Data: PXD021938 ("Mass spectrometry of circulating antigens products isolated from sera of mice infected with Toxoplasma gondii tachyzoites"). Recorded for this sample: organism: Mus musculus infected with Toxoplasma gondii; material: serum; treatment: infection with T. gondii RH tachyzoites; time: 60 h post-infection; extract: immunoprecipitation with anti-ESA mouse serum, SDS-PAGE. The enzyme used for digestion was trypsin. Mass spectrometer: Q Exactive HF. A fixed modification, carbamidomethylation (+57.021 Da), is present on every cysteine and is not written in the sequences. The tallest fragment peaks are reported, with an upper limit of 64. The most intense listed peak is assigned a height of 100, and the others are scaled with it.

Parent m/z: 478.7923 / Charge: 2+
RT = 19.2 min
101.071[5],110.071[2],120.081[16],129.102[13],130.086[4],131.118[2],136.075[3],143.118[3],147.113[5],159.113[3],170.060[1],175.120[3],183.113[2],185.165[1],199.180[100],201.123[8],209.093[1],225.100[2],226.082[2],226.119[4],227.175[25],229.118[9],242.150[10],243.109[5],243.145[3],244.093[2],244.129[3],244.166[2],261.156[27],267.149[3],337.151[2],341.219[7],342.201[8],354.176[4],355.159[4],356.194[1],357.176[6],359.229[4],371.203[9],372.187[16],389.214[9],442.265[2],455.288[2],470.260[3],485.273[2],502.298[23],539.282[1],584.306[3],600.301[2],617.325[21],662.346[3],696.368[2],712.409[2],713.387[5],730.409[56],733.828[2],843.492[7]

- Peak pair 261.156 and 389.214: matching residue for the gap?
  Observed 128.058, residue mass 128.059, matched to glutamine (Q).

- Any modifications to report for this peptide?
  No reportable modification.

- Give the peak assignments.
  immonium Q	101.071
y1-H2O	129.102
y1-NH3	130.086
y1	147.113
a2	199.180
int(LD-CO)	201.123
b2	227.175
int(LD)	229.118
int(IQ)	242.150
int(QN)	243.109
y2-H2O	243.145
y2-NH3	244.129
y2	261.156
int(ILD)	342.201
int(IQN)	356.194
int(DIQ)	357.176
y3-H2O	371.203
y3-NH3	372.187
y3	389.214
b4	455.288
int(LDIQ)	470.260
y4-NH3	485.273
y4	502.298
y5-NH3	600.301
y5	617.325
y6-NH3	713.387
y6	730.409
y7	843.492

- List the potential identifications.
  LILDIQNK [0.99]

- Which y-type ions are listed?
  y1, y2, y3, y4, y5, y6 and y7.

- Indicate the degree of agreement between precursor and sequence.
  Since the calculated m/z is 478.7924, the error works out to -0.2 ppm.